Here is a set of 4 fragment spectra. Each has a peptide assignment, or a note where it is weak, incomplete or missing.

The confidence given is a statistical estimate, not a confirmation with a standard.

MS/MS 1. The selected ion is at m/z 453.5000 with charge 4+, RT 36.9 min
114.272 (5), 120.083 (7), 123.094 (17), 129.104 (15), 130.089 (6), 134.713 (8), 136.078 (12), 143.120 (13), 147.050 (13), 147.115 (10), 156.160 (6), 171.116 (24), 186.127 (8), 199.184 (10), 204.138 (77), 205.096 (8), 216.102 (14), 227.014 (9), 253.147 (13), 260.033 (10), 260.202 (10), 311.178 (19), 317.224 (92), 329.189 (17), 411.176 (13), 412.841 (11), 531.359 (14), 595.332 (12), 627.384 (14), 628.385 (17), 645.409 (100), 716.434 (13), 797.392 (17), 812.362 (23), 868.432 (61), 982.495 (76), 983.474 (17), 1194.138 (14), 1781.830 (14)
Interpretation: VASSHISDANLANTIIGK
Reliability: 90%
Fragment assignments: 129.104: y1-H2O | 130.089: y1-NH3 | 143.120: a2 | 147.115: y1 | 171.116: b2 | 186.127: y2-H2O | 204.138: y2 | 216.102: NT internal | 311.178: NTI-H2O internal | 317.224: y3 | 329.189: NTI internal | 531.359: y5 | 595.332: b6 | 645.409: y6 | 797.392: b8 | 868.432: b9

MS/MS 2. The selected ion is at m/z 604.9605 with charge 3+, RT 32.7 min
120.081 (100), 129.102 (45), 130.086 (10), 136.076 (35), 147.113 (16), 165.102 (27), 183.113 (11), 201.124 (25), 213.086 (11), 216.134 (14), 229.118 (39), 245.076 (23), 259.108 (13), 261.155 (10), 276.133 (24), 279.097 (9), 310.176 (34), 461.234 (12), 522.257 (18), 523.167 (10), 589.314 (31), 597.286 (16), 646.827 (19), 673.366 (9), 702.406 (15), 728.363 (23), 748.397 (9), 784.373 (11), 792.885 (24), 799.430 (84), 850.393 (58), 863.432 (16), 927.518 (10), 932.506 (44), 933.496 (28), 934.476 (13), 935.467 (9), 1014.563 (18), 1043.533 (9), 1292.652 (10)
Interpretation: IDEYDYSKPIQGQQ[Deamidated]K
Reliability: 60%
Alternatives: IDEYDYSKPIQGQ[Deamidated]QK (35%)
Fragment assignments (best match): 129.102: y1-H2O | 130.086: y1-NH3 | 136.076: imm(Y) | 147.113: y1 | 201.124: a2 | 216.134: SK internal | 229.118: b2 | 245.076: DE internal | 279.097: YD internal | 461.234: y4 | 523.167: DEYD internal | 589.314: y10 2+ | 646.827: y11 2+ | 728.363: y12 2+ | 784.373: y13-NH3 2+ | 792.885: y13 2+ | 799.430: y7 | 850.393: y14 2+ | 927.518: y8 | 1014.563: y9 | 1292.652: y11

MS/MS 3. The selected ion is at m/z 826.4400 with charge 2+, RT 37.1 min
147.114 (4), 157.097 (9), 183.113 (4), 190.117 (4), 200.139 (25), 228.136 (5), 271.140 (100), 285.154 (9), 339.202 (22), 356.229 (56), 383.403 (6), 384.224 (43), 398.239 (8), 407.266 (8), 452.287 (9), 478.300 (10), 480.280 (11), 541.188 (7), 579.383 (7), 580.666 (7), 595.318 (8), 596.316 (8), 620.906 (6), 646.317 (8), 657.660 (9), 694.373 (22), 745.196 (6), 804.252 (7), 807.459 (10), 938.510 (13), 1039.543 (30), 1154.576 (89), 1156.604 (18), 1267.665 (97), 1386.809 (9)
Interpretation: VGNIIDTMITDAFLK as its M+1 isotope
Reliability: 90%
Fragment assignments: 147.114: y1 | 157.097: b2 | 200.139: NI-CO internal | 228.136: NI internal | 271.140: b3 | 285.154: GNI internal | 356.229: a4 | 384.224: b4 | 398.239: GNII internal | 407.266: y3 | 478.300: y4 | 480.280: b5-NH3 | 595.318: b6-NH3 | 596.316: b6-NH3 isotope | 694.373: y6 | 807.459: y7 | 938.510: y8 | 1039.543: y9 | 1154.576: y10 | 1267.665: y11

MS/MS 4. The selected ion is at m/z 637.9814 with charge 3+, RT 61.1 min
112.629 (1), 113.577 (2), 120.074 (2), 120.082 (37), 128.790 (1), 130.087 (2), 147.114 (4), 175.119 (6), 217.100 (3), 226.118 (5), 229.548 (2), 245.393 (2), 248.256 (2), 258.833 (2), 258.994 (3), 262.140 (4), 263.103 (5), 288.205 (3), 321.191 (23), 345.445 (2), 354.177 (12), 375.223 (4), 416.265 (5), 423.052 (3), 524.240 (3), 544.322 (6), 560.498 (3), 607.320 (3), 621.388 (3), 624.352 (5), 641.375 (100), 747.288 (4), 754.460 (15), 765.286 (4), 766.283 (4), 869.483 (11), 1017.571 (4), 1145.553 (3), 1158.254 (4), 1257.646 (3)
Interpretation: QSFSDMSIFDLPQQIR
Reliability: 90%
Fragment assignments: 120.082: imm(F) | 175.119: y1 | 226.118: PQ internal | 263.103: FD internal | 288.205: y2 | 321.191: y5 2+ | 354.177: PQQ internal | 416.265: y3 | 544.322: y4 | 624.352: y5-NH3 | 641.375: y5 | 754.460: y6 | 765.286: b7-H2O | 869.483: y7

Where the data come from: Material from Homo sapiens was analysed. The digest was prepared with trypsin. Fragmentation method: HCD.